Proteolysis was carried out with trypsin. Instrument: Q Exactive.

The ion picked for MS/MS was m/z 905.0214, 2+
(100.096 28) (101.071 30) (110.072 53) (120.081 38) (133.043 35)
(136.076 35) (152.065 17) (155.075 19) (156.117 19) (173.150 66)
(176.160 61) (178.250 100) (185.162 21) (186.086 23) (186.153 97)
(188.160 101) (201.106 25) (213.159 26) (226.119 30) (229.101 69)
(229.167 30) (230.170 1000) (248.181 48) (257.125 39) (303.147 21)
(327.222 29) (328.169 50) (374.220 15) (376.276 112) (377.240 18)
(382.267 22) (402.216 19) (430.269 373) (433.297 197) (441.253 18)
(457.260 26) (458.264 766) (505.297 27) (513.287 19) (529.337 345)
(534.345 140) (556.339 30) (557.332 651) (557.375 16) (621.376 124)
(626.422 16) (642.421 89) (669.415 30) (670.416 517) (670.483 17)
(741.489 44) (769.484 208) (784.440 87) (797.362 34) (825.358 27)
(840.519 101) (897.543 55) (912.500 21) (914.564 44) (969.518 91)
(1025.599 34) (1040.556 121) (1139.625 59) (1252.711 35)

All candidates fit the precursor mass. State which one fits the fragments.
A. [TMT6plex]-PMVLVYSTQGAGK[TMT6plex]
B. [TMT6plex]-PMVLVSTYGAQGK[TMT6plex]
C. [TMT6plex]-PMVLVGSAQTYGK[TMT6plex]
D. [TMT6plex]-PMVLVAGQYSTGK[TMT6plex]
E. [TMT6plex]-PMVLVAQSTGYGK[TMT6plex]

Choice D ([TMT6plex]-PMVLVAGQYSTGK[TMT6plex]).

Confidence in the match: 0.99
Ions assigned: 101.071 Q immonium, 136.076 Y immonium, 186.086 internal-GQ, 213.159 internal-VL, 230.170 tag ion, 257.125 internal-AGQ, 327.222 b1, 376.276 y1, 430.269 a2, 433.297 y2, 458.264 b2, 529.337 a3, 534.345 y3, 557.332 b3, 621.376 y4, 642.421 a4, 670.416 b4, 741.489 a5, 769.484 b5, 784.440 y5, 840.519 b6, 897.543 b7, 912.500 y6, 969.518 y7, 1025.599 b8, 1040.556 y8, 1139.625 y9, 1252.711 y10